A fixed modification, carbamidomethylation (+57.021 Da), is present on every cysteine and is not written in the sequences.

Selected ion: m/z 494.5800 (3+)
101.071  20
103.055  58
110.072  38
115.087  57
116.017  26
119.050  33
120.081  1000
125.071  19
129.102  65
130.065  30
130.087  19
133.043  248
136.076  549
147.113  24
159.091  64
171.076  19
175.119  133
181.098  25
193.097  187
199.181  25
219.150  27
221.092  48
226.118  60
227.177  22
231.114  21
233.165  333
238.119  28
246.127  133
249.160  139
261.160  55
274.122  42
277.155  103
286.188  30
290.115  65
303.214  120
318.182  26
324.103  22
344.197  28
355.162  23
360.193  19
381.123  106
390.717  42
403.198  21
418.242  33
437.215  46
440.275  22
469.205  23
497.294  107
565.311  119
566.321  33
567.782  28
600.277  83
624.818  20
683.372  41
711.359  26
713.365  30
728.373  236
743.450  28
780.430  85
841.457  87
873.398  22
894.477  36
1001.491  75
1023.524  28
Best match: FIGYCIYFDRK (near certain)
Formula: C71H100N16O17S
Theoretical neutral mass: 1480.7173 Da
Precursor mass error: +0.6 ppm
Bonds covered: 9 of 10
From protein: Mitochondrial import receptor subunit TOM20 homolog (TOMM20, Q15388)
Position in protein: 17-27
Residues the ladder does not order: F1-I2
Ions assigned: 147.113 -> y1 | 303.214 -> y2 | 418.242 -> y3 | 565.311 -> y4 | 728.373 -> y5 | 841.457 -> y6 | 1001.491 -> y7 | 261.160 -> b2 | 318.182 -> b3 | 129.102 -> y1-18 | 130.087 -> y1-17 | 286.188 -> y2-17 | 233.165 -> a2 | 193.097 -> internal-GY-28 | 221.092 -> internal-GY | 246.127 -> internal-CI-28 | 249.160 -> internal-IY-28 | 274.122 -> internal-CI | 277.155 -> internal-IY | 324.103 -> internal-YC | 381.123 -> internal-GYC | 120.081 -> immonium F | 133.043 -> immonium C(cam) | 136.076 -> immonium Y

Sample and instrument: Biological source: Homo sapiens. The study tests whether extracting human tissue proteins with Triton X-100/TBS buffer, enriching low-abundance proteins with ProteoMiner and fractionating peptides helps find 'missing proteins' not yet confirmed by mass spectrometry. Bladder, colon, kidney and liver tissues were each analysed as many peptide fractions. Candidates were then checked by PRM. The sample: material: colon tissue; method: LC-MS/MS, Q Exactive HF. Fragmentation used: HCD.